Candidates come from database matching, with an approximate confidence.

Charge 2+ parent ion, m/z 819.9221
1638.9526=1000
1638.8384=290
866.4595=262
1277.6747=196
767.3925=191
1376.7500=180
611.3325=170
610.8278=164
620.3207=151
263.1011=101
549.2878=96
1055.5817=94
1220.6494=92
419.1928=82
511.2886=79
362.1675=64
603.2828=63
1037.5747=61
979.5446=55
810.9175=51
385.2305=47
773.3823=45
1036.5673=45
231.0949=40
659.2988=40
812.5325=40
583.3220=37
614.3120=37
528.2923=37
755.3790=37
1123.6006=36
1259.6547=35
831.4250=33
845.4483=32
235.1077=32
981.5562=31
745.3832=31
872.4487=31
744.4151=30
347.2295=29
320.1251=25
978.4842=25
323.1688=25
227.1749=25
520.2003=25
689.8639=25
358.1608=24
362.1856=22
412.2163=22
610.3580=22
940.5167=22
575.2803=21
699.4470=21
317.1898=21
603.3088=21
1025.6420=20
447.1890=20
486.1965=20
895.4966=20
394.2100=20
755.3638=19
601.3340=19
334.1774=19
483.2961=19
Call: FDVGPSGIVFASDSLK
Reliability: near certain, 99%
Calculated monoisotopic mass: 1637.8301 Da; Error: -0.3 ppm; Cleavages seen: 11 of 15; Protein: Acylamino-acid-releasing enzyme (CCNA_02065, A0A0H3C9P9); Residues: 390-405; Species: Caulobacter vibrioides; Neutral mass: 1637.830 Da; Peptide ends: one end was not made by the enzyme; Order not fixed by the main ion series: F1-D2, S12-D13, S14-K16
Ions assigned: [(235.1077, "a2"), (263.1011, "b2"), (334.1774, "a3"), (347.2295, "y3"), (362.1675, "b3"), (419.1928, "b4"), (549.2878, "y5"), (575.2803, "a6"), (601.3340, "int PSGIVF"), (603.2828, "b6"), (610.8278, "y12++"), (611.3325, "y12++ iso1"), (620.3207, "y6"), (745.3832, "a8"), (755.3790, "b8-H2O"), (767.3925, "y7"), (773.3823, "b8"), (810.9175, "prec-H2O++"), (866.4595, "y8"), (872.4487, "b9"), (979.5446, "y9"), (1036.5673, "y10"), (1123.6006, "y11"), (1220.6494, "y12"), (1259.6547, "y13-H2O"), (1277.6747, "y13"), (1376.7500, "y14"), (1638.8384, "prec")]

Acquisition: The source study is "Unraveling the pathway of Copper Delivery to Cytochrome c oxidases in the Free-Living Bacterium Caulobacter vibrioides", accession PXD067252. The sample analysed here came from Caulobacter vibrioides NA1000. Conditions of this sample: strain: NA1000; material: whole cells. The peptides result from digestion with trypsin. Measured on timsTOF Pro.